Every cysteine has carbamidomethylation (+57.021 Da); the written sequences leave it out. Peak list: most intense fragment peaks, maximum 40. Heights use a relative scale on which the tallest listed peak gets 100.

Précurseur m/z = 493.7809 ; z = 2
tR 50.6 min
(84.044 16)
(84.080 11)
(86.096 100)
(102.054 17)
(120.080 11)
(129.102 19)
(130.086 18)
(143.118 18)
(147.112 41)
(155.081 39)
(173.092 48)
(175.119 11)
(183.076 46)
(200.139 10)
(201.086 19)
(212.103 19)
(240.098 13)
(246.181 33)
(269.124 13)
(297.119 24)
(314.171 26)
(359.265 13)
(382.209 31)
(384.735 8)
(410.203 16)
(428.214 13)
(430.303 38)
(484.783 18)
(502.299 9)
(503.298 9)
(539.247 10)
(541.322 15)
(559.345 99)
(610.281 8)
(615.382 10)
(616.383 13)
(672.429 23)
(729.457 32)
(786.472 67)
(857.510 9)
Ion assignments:
y(1) +K	147.112
y(2) +V	246.181
y(3) +L	359.265
y(4) +A	430.303
y(5) +E	559.345
y(6) +I	672.429
y(7) +G	729.457
y(8) +G	786.472
y(9) +A	857.510
b(2) +EA	201.086
b(5) +GGI	428.214
y(1)-H2O	129.102
y(1)-NH3	130.086
y(8)-H2O²⁺	384.735
b(2)-H2O	183.076
b(3)-H2O	240.098
b(4)-H2O	297.119
b(5)-H2O	410.203
b(6)-H2O	539.247
b(7)-H2O	610.281
a(1)	102.054
a(2)	173.092
internal IEA	314.171
imm(E-H2O)	84.044
imm(K-NH3)	84.080
imm(L/I)	86.096
Top candidate: EAGGIEALVK
Reliability: very high
Modifications: none
Chemical formula: C43H75N11O15
Calculated mass: 985.5444 Da
Intensity explained: 77%
Bonds covered: 9 of 9
From protein: ARM repeats containing protein (TGME49_261440, A0A125YNN5)
Protein positions: 109-118
Measured neutral mass: 985.547 Da
Order taken from the database: none

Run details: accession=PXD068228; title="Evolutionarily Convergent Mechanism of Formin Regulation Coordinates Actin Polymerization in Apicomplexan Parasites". In terms of species, the sample is from Toxoplasma gondii ME49. Conditions of this sample: strain: ME49; extract: in-gel tryptic digest. Digestion enzyme: trypsin. Spectra were acquired on Orbitrap Eclipse.